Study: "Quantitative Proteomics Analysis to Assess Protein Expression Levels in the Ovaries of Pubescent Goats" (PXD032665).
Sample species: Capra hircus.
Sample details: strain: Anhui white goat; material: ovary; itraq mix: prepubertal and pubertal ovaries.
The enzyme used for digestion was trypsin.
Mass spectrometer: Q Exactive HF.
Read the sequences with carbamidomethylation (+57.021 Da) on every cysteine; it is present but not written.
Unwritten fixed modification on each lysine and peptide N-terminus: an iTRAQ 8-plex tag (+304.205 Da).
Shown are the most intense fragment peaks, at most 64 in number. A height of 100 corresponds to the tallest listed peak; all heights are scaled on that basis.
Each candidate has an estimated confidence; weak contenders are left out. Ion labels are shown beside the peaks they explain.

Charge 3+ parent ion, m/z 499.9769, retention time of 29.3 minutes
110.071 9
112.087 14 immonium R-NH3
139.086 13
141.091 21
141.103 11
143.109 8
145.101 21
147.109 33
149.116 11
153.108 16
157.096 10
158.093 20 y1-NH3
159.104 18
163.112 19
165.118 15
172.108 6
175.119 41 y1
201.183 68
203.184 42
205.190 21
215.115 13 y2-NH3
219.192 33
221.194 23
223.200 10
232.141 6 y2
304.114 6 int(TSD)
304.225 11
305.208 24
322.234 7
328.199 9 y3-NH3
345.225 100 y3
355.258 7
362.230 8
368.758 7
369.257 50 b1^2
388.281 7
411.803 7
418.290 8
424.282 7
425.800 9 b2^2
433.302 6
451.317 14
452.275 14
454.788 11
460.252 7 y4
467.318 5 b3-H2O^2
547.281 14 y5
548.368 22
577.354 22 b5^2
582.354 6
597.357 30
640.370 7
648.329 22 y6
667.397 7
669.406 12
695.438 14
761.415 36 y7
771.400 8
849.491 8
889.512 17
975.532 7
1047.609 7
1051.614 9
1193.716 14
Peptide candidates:
- KLTSDLGR	0.99
Modifications: only the fixed ones
Elemental formula: C51[13C]14H116N18[15N]2O19
Explained intensity: 34%
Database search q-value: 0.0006
Observed mass: 1496.909 Da
Order taken from the database: none